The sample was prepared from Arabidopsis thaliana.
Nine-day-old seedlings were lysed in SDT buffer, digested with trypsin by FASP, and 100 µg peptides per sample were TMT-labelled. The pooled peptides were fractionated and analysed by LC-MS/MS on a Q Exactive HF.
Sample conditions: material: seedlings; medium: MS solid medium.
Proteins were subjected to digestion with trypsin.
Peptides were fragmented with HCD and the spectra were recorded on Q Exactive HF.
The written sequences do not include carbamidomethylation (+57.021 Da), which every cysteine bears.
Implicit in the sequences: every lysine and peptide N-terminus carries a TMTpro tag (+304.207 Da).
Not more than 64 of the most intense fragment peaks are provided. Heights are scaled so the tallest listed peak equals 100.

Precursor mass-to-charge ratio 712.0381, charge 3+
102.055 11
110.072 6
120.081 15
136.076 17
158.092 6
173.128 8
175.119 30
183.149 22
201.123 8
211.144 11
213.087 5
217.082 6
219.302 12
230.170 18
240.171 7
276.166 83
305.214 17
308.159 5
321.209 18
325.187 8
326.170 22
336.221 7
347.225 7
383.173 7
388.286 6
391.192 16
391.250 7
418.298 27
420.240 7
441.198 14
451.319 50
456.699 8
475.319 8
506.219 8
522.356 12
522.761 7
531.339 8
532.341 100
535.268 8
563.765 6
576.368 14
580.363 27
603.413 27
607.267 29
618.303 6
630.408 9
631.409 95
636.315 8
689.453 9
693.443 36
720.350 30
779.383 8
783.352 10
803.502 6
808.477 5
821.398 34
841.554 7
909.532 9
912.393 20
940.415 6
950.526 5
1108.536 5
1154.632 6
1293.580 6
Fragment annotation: 175.119: y1 +R, 276.166: y2 +T, 391.192: y3 +D, 506.219: y4 +D, 607.267: y5 +T, 720.350: y6 +I, 821.398: y7 +T, 418.298: b1 +L, 532.341: b2 +N, 631.409: b3 +V, 158.092: y1-NH3, 603.413: a3, 183.149: int PL-CO, 211.144: int PL, 217.082: int TD, 326.170: int PLD, 441.198: int PLDD, 305.214: intact tag
Interpretation: LNVPLDDNQTITDDTR
Probability correct: 0.99
Other candidates: none found
Chemical formula: C83[13C]7H149N23[15N]2O34
Precursor error: +2.4 ppm
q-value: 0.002
Species: Arabidopsis thaliana
Precursor neutral mass: 2133.092 Da